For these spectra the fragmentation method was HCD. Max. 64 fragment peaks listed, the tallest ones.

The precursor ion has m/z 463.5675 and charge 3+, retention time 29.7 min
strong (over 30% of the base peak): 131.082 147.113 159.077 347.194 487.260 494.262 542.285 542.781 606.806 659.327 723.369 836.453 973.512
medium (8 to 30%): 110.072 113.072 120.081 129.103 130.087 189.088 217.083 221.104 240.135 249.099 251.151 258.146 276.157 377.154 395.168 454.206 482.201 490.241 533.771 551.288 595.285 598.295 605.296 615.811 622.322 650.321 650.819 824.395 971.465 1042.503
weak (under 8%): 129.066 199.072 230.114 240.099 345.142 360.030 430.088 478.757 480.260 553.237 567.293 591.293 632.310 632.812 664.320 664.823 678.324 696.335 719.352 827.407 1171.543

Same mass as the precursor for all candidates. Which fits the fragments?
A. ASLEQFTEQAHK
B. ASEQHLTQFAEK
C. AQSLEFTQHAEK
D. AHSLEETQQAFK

Candidate B: ASEQHLTQFAEK. The b and y ions that match come to 4 for A, 15 for B, 6 for C and 2 for D.

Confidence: very strong, 99%
Fragment ions: 147.113 = y1+; 276.157 = y2+; 347.194 = y3+; 494.262 = y4+; 622.322 = y5+; 723.369 = y6+; 836.453 = y7+; 973.512 = y8+; 487.260 = y8++; 551.288 = y9++; 615.811 = y10++; 659.327 = y11++; 159.077 = b2+; 553.237 = b5+; 1042.503 = b9+; 129.103 = y1-H2O+; 130.087 = y1-NH3+; 258.146 = y2-H2O+; 605.296 = y5-NH3+; 542.285 = y9-H2O++; 542.781 = y9-NH3++; 606.806 = y10-H2O++; 650.321 = y11-H2O++; 650.819 = y11-NH3++; 131.082 = a2+; 189.088 = int(SE-CO); 199.072 = int(SE-H2O); 217.083 = int(SE); 230.114 = int(TQ); 251.151 = int(HL); 345.142 = int(SEQ); 395.168 = int(EQH); 480.260 = int(QHLT); 482.201 = int(SEQH); 110.072 = immonium H; 120.081 = immonium F